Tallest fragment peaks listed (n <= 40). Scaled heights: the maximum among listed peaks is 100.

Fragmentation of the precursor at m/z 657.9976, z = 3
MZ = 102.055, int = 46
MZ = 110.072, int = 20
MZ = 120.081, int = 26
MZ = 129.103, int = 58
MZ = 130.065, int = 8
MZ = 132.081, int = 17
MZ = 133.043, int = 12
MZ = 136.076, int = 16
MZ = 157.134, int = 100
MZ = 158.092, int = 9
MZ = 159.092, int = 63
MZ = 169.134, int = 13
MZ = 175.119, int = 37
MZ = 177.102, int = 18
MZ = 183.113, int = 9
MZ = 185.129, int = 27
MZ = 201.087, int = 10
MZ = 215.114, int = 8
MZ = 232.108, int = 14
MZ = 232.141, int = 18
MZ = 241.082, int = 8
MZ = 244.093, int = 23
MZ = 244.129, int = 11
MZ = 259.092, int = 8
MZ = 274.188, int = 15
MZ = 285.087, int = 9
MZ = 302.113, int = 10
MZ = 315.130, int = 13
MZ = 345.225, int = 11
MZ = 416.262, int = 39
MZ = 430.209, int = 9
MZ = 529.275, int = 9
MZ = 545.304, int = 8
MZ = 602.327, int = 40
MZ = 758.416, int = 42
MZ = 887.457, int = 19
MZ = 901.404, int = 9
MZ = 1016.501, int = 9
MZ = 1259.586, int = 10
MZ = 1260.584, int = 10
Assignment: ALWDKVNEEEVGGEALGR 99%
PTMs: none; Elemental formula: C85H134N24O30; Mass error: +0.6 ppm; Share of listed intensity explained: 71%; Bonds covered: 11 of 17; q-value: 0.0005; From protein: Hemoglobin subunit beta (HBB, P02062); Location: 13-30; Taxon: Equus caballus; Measured neutral mass: 1970.971 Da; Peptide ends: one end was not made by the enzyme; Stretches of unproven order: A1-L2, W3-V6, N7-E8, V11-G12
Peak annotations: 175.119 y1; 232.141 y2; 345.225 y3; 416.262 y4; 545.304 y5; 602.327 y6; 758.416 y8; 887.457 y9; 1016.501 y10; 1259.586 y12; 185.129 b2; 158.092 y1-NH3; 215.114 y2-NH3; 157.134 a2; 201.087 internal EA; 241.082 internal EE-H2O; 244.093 internal NE; 244.129 internal DK; 259.092 internal EE; 302.113 internal WD; 315.130 internal GGEA; 430.209 internal WDK; 529.275 internal WDKV; 102.055 immonium E; 159.092 immonium W; 1260.584 y12 13C

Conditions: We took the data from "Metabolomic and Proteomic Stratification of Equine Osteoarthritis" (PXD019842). The sample material stems from Equus caballus. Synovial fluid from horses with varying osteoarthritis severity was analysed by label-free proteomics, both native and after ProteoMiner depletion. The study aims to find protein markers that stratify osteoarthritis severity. The digest was prepared with trypsin. Recorded on Q Exactive.